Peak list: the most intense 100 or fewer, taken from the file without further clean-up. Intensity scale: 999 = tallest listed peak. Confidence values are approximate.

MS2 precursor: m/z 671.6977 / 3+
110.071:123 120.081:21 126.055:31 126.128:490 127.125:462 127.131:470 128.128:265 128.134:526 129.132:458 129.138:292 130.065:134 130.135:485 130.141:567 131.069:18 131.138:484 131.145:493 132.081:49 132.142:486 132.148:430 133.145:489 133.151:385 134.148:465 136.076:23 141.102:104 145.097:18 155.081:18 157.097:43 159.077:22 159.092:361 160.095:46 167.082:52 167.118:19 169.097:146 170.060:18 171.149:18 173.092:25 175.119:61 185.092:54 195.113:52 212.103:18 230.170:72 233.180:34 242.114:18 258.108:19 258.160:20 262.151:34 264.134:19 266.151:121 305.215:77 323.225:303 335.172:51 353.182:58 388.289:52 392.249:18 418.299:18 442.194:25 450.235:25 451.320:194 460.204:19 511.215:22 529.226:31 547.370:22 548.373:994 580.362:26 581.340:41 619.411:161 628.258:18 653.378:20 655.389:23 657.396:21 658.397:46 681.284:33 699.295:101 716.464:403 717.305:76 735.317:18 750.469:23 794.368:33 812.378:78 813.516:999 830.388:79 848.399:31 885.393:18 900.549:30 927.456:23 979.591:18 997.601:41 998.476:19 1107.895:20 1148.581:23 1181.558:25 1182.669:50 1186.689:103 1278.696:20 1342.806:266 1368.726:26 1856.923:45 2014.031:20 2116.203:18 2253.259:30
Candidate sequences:
  ATGTESSTIPAPSPPAPK(tmtpro) | firm, 99%
Chemical formula: C82[13C]7H146N20[15N]2O30
Precursor mass error: -1.9 ppm
Bonds covered: 11 of 17
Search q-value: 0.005
Precursor neutral mass: 2012.071 Da
What each peak is: reporter ion (126.128), reporter ion (127.125), reporter ion (127.131), reporter ion (128.128), reporter ion (128.134), reporter ion (129.132), reporter ion (129.138), reporter ion (130.135), reporter ion (130.141), reporter ion (131.138), reporter ion (131.145), reporter ion (132.142), reporter ion (132.148), reporter ion (133.145), reporter ion (133.151), reporter ion (134.148), internal PA-CO (141.102), a2+ (145.097), b2-H2O+ (155.081), internal PS-CO (157.097), internal TG (159.077), internal PS-H2O (167.082), internal PP-CO (167.118), internal PA (169.097), b2+ (173.092), internal PS (185.092), internal PP (195.113), b3-H2O+ (212.103), internal PAP (266.151), intact tag (305.215), internal PAPS (353.182), b5-H2O+ (442.194), internal PAPSP (450.235), y1+ (451.320), b5+ (460.204), b6-H2O+ (529.226), y2+ (548.373), y3+ (619.411), y4+ (716.464), b8-H2O+ (717.305), b8+ (735.317), y5+ (813.516), b9-H2O+ (830.388), b9+ (848.399), y6+ (900.549), y7-H2O+ (979.591), y7+ (997.601), b11-H2O+ (998.476)

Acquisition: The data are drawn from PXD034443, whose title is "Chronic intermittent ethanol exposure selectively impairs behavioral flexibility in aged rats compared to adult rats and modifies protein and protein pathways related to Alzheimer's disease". The material is from Rattus norvegicus. The digesting enzyme was trypsin. The data come from Q Exactive HF.